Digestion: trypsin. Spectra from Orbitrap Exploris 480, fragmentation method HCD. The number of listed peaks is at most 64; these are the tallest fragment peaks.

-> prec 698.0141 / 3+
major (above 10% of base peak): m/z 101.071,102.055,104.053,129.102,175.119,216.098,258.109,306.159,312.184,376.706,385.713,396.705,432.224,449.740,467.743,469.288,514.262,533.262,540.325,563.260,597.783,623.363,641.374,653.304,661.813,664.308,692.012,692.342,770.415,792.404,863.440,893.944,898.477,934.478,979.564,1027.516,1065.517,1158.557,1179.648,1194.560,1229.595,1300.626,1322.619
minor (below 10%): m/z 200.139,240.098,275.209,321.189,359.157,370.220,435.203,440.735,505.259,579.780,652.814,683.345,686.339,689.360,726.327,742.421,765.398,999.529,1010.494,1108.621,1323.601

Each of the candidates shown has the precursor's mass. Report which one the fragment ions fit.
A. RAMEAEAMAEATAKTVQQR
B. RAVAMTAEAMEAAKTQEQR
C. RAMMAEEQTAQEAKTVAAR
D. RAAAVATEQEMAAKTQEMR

Choice D, RAAAVATEQEMAAKTQEMR. Looking at matched b and y ions, we get 1 for A, 2 for B, 1 for C and 34 for D.

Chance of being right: 99%
Marked peaks: y(1) 175.119 | y(2) 306.159 | y(3) 435.203 | y(4) 563.260 | y(5) 664.308 | y(6) 792.404 | y(6)++ 396.705 | y(7) 863.440 | y(7)++ 432.224 | y(8) 934.478 | y(8)++ 467.743 | y(9) 1065.517 | y(9)++ 533.262 | y(10) 1194.560 | y(10)++ 597.783 | y(11) 1322.619 | y(11)++ 661.813 | y(12)++ 726.327 | b(4) 370.220 | b(5) 469.288 | b(6) 540.325 | b(7) 641.374 | b(7)++ 321.189 | b(8) 770.415 | b(8)++ 385.713 | b(9) 898.477 | b(9)++ 449.740 | b(10) 1027.516 | b(10)++ 514.262 | b(11) 1158.557 | b(11)++ 579.780 | b(12) 1229.595 | b(13) 1300.626 | b(17)++ 893.944 | y(11)-H2O++ 652.814 | y(11)-NH3++ 653.304 | b(7)-H2O 623.363 | b(7)-H2O++ 312.184 | b(8)-H2O++ 376.706 | b(9)-H2O++ 440.735 | b(10)-NH3 1010.494 | b(10)-H2O++ 505.259 | a(8) 742.421 | precursor-H2O+++ 692.012 | precursor-NH3+++ 692.342 | internal AK 200.139 | internal EQ-H2O 240.098 | internal EQ 258.109 | internal TEQ 359.157 | imm(Q) 101.071 | imm(E) 102.055 | imm(M) 104.053